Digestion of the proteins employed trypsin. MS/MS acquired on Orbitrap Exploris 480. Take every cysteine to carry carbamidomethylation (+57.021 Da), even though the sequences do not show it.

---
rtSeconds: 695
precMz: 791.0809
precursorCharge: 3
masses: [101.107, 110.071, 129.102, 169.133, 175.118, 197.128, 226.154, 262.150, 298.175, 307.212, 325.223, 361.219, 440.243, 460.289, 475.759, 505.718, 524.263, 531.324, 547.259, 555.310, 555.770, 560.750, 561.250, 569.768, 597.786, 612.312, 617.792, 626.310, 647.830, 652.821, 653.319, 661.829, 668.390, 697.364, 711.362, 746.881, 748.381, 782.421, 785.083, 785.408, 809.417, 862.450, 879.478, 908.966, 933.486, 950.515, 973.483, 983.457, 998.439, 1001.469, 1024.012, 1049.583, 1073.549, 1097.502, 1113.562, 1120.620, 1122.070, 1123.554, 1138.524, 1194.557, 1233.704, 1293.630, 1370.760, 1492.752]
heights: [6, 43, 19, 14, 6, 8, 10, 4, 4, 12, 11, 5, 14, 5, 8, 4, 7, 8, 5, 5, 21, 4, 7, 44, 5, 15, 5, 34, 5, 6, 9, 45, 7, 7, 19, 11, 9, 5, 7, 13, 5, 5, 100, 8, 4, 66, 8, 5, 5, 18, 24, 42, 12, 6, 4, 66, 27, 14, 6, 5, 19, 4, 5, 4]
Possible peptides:
#1 KPVTEAQSCHLAVAPNHAVVSR | firm
Modifications: only the fixed ones | Formula: C101H167N33O31S | Monoisotopic mass: 2370.2226 Da | Precursor error: -0.7 ppm | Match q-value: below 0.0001 | Order not shown by the fragments: A6-Q7, S8-C9, N16-H17
Annotated peaks: 101.107: a1+, 110.071: imm. H, 169.133: PV-CO internal, 175.118: y1+, 197.128: PV internal, 226.154: b2+, 262.150: y2+, 298.175: PVT internal, 307.212: b3-H2O+, 325.223: b3+, 361.219: y3+, 440.243: y8++, 460.289: y4+, 475.759: y9++, 531.324: y5+, 555.310: b5+, 561.250: b10-NH3++, 569.768: b10++, 617.792: b11-NH3++, 626.310: b11++, 652.821: b12-H2O++, 653.319: b12-NH3++, 661.829: b12++, 711.362: b13++, 746.881: b14++, 748.381: y21+++, 782.421: y7+, 785.083: precursor-H2O+++, 785.408: precursor-NH3+++, 809.417: y15++, 862.450: y8-NH3+, 879.478: y8+, 908.966: y17++, 933.486: y9-NH3+, 950.515: y9+, 973.483: y18++, 983.457: b9-H2O+, 1001.469: b9+, 1024.012: y19++, 1049.583: y10+, 1073.549: y20++, 1113.562: y21-NH3++, 1120.620: y11+, 1122.070: y21++, 1138.524: b10+, 1233.704: y12+, 1370.760: y13+, 1492.752: b14+